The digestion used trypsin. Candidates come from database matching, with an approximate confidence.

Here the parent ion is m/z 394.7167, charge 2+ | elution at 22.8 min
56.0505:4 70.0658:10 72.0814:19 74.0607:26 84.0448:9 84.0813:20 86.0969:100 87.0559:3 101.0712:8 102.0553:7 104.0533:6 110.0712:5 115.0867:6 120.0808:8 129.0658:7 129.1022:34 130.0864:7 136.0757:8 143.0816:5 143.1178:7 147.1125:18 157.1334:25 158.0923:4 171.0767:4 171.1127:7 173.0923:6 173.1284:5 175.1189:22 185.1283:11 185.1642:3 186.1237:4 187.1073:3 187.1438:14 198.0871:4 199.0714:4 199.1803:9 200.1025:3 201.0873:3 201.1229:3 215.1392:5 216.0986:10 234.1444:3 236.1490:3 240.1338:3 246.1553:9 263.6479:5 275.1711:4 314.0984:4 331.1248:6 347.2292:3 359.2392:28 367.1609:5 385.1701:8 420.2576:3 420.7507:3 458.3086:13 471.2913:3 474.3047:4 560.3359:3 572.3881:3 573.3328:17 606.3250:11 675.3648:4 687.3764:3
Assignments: y1 = 175.1189 | y2 = 246.1553 | y3 = 359.2392 | y4 = 458.3086 | y5 = 573.3328 | y6 = 687.3764 | b2 = 216.0986 | b3 = 331.1248 | y1-NH3 = 158.0923 | b2-H2O = 198.0871 | b2-NH3 = 199.0714 | b3-NH3 = 314.0984 | a1 = 74.0607 | int(LA-CO) = 157.1334 | int(LA) = 185.1283 | imm V = 72.0814 | imm L/I = 86.0969 | imm N = 87.0559
Possible identities:
1. TNDVLAR	99%
Modifications: none
Intensity explained: 50%
Protein's organism: Homo sapiens
Specificity: one end was not made by the enzyme